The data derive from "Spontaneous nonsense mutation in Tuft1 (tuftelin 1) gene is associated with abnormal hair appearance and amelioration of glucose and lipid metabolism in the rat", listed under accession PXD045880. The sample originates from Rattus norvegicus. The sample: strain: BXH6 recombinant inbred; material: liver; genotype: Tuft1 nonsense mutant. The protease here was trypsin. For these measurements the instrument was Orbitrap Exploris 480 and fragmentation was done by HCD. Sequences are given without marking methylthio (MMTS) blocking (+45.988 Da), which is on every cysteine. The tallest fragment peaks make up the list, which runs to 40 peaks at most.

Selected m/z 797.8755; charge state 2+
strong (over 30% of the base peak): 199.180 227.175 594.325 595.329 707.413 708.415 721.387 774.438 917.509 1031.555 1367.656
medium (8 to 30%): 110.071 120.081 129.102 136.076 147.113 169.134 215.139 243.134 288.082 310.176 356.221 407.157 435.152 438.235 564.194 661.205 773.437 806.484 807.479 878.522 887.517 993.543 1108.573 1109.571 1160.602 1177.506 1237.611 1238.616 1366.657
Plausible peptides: {"DGDFENPVPYSGAVK": "90%"}
Molecular formula: C71H103N17O25; Precursor error: +3.3 ppm; Backbone bonds with an ion: 6 of 14; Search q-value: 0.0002; From protein: Endoplasmic reticulum resident protein 29 (Erp29, P52555); Location: 123-137; Species: Rattus norvegicus
Fragment annotation: 147.113 y1+, 721.387 y7+, 917.509 y9+, 1031.555 y10+, 1160.602 y11+, 288.082 b3+, 435.152 b4+, 564.194 b5+, 129.102 y1-H2O+, 661.205 b6-NH3+, 407.157 a4+, 120.081 immonium F, 136.076 immonium Y